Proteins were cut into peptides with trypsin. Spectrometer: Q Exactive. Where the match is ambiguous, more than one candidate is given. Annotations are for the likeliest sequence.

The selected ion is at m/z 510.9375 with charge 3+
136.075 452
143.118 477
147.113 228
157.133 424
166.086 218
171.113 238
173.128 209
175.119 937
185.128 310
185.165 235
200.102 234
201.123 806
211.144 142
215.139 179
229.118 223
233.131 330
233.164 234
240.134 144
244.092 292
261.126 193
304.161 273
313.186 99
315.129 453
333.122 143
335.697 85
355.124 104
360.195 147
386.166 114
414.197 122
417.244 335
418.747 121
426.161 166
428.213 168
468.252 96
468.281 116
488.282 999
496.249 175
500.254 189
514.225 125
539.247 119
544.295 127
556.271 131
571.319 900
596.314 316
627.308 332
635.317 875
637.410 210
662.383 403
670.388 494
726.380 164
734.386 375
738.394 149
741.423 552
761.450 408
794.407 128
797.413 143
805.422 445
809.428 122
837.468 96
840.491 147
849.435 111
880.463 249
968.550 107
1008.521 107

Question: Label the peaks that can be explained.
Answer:
  175.119 y1
  304.161 y2
  417.244 y3
  488.282 y4
  635.317 y5
  734.386 y6
  805.422 y7
  185.128 b2
  313.186 b3
  428.213 b4
  556.271 b6
  627.308 b7
  726.380 b8
  797.413 b9
  571.319 y5-CH4SO
  670.388 y6-CH4SO
  741.423 y7-CH4SO
  840.491 y8-CH4SO
  968.550 y10-CH4SO
  539.247 b6-NH3
  157.133 a2
  200.102 internal-AGA
  244.092 internal-DAG
  315.129 internal-AQD
  386.166 internal-AQDA

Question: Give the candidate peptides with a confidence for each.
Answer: IAQDAGAVAVM(+15.99)ALER - 99%

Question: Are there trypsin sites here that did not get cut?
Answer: No, none.

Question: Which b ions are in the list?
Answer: b2, b3, b4, b6, b7, b8 and b9.

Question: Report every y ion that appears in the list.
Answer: y1, y2, y3, y4, y5, y6 and y7.